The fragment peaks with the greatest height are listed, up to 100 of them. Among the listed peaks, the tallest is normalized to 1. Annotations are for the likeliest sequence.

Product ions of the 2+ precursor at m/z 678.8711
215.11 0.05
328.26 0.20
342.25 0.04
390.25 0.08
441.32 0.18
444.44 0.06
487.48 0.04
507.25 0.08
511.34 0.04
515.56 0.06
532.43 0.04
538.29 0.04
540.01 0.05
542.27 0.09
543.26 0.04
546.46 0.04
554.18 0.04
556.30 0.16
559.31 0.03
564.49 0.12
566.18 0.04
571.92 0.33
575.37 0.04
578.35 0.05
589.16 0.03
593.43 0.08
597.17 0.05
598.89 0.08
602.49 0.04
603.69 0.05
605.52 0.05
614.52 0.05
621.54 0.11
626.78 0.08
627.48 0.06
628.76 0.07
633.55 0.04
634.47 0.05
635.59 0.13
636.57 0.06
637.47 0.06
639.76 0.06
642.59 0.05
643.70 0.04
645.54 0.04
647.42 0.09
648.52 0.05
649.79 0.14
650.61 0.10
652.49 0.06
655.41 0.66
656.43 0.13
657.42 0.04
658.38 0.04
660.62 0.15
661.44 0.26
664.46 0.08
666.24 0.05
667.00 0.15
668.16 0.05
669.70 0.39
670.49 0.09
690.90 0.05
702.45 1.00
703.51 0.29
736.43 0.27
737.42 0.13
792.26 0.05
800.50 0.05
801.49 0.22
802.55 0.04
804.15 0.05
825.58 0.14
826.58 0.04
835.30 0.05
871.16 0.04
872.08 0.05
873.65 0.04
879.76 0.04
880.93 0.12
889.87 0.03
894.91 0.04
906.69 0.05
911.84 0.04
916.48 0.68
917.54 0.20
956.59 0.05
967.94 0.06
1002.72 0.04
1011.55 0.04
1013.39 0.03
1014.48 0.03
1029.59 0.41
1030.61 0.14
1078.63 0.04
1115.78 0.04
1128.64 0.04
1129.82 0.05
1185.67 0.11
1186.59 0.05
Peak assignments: 390.25: y4; 702.45: y8; 801.49: y9 +V; 916.48: y10 +D; 1029.59: y11 +I; 571.92: y12^2 +I; 621.54: y13^2 +V; 215.11: b2 +DV; 328.26: b3 +I; 441.32: b4 +I; 556.30: b5 +D; 655.41: b6 +V; 1011.55: y11-H2O; 538.29: b5-H2O; 637.47: b6-H2O; 627.48: a6; 669.70: precursor-H2O^2; 656.43: b6 isotope; 703.51: y8 isotope; 802.55: y9 isotope; 917.54: y10 isotope; 1030.61: y11 isotope
Possible peptides:
1. DVIIDVPSGASVGK	near certain, 99%
PTMs: none | Mass error: -1.5 ppm | Matched intensity: 52% | Bonds covered: 7 of 13 | Taxon: Clostridioides difficile | Measured neutral mass: 1355.728 Da

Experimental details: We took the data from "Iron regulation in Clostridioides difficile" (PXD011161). The analysed material came from Clostridioides difficile 050-P50-2011. Digestion enzyme: trypsin. Run on LTQ Orbitrap Elite, fragmented with CID. Expect fragment mass errors of up to 0.5 m/z.